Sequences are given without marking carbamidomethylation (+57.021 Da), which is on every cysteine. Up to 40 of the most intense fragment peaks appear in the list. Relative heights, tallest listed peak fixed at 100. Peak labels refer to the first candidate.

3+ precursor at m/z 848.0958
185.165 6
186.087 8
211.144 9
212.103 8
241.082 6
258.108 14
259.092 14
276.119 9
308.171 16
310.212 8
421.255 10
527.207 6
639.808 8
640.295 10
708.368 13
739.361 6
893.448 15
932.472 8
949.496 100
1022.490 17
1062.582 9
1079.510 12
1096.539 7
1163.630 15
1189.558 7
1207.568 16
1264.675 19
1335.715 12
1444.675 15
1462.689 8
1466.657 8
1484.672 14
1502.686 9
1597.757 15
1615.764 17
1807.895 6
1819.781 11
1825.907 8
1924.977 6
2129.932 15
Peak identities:
527.207 → y4
640.295 → y5
739.361 → y6
949.496 → y8
1062.582 → y9
1163.630 → y10
1264.675 → y11
1335.715 → y12
308.171 → b3
421.255 → b4
708.368 → b7
893.448 → b9
1022.490 → b10
1079.510 → b11
1207.568 → b12
639.808 → b13++
932.472 → y8-NH3
1189.558 → b12-H2O
1462.689 → b15-H2O
186.087 → internal GQ
211.144 → internal IP
258.108 → internal QE
310.212 → internal PIV
Plausible peptides:
  LGHLSAEGQEGQATTIPIVLTQQE and a sodium ion in place of a proton (+21.982 Da), position not fixed by the fragments - 90%
From protein: Host cell factor 1 (HCFC1, P51610)
Protein positions: 1667-1690
Organism: Homo sapiens

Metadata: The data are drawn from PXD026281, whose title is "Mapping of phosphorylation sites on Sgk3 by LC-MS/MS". Organism: Homo sapiens. Sample conditions: strain: HEK 293T cells (expression host); material: purified recombinant Sgk3 protein; extract: GluC digest. Peptides were produced with Glu-C as the protease. Source instrument: Q Exactive. Processing: isotope clusters collapsed and converted to charge 1; other peaks left as measured.